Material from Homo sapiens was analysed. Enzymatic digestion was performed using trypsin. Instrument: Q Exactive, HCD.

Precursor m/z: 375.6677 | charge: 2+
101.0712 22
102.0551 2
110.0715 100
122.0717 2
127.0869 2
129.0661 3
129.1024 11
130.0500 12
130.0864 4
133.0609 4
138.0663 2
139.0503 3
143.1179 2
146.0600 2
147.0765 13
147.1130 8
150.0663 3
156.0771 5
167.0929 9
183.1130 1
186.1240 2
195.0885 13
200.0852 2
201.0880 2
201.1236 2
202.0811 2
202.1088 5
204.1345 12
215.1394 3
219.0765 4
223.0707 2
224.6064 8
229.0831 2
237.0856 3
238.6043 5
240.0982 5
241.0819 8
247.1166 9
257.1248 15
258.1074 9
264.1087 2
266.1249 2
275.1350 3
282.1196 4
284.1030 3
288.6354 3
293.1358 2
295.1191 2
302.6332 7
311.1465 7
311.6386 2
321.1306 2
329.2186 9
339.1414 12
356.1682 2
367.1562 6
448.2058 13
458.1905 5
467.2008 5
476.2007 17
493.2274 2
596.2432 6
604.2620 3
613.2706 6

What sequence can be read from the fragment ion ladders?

The precursor ion (m/z 375.6677, charge 2+) has a neutral mass of 749.321 Da.

From the C-terminus, the y series, with water plus one proton (19.018) as its origin:
y1 147.0765: +128.0587 = Q
y2 275.1350: +128.0585 = Q
y(n) 613.2706: +338.1356 = residues not identified by this step
Whole peptide (MH+) minus the last y ion: 137.06 = H

b ladder (N-terminus first), start = proton (1.007):
b2 195.0885: +194.0812 = tentatively G + H, order unknown
b3 282.1196: +87.0311 = S
b4 339.1414: +57.0218 = G
b5 476.2007: +137.0593 = H
b6 604.2620: +128.0613 = Q
Last b ion to MH+ minus water: 128.06 = Q

Given the precursor mass, the b ion at 195.0885 and the y ion at 613.2706 break bonds that are 57.02 apart: G

HGSGHQQ, calculated mass 749.320 Da, is the peptide that was matched.

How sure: almost certain
Assignments: 101.0712 immonium Q; 110.0715 immonium H; 129.0661 y1-H2O; 130.0500 y1-NH3; 147.0765 y1; 167.0929 a2; 195.0885 b2; 202.0811 GSG internal; 238.6043 b5++; 257.1248 y2-H2O; 258.1074 y2-NH3; 264.1087 b3-H2O; 266.1249 HQ internal; 275.1350 y2; 282.1196 b3; 302.6332 b6++; 311.1465 a4; 321.1306 b4-H2O; 339.1414 b4; 367.1562 parent-NH3++; 448.2058 a5; 458.1905 b5-H2O; 476.2007 b5; 596.2432 y6-NH3; 604.2620 b6; 613.2706 y6